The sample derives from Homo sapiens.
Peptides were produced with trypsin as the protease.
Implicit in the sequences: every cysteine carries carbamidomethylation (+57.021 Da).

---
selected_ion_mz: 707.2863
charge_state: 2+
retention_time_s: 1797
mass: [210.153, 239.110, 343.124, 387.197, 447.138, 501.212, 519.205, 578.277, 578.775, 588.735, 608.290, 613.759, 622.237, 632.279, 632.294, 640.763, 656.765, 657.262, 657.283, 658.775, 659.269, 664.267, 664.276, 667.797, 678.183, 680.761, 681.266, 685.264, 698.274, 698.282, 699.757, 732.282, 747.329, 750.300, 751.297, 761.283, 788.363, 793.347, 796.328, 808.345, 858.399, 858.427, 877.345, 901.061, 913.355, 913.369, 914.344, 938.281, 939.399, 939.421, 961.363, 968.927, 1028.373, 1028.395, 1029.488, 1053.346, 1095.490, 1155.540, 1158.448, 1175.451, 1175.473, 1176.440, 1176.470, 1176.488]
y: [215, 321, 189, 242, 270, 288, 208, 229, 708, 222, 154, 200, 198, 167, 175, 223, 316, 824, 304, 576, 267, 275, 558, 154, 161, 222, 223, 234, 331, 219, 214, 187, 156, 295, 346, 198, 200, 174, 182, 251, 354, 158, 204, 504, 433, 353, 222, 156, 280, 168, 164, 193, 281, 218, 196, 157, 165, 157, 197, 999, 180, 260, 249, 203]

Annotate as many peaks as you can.
239.11 is b2, 501.21 is b4, 622.24 is y4, 656.77 is y9++, 664.28 is b5, 698.28 is prec-H2O++, 750.30 is y5, 913.36 is y6, 939.40 is b7, 1028.40 is y7, 1158.45 is y8-NH3, 1175.45 is y8

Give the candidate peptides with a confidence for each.
THFDYQFGY(ph)R
Confidence: confident, 99%
Next best: none close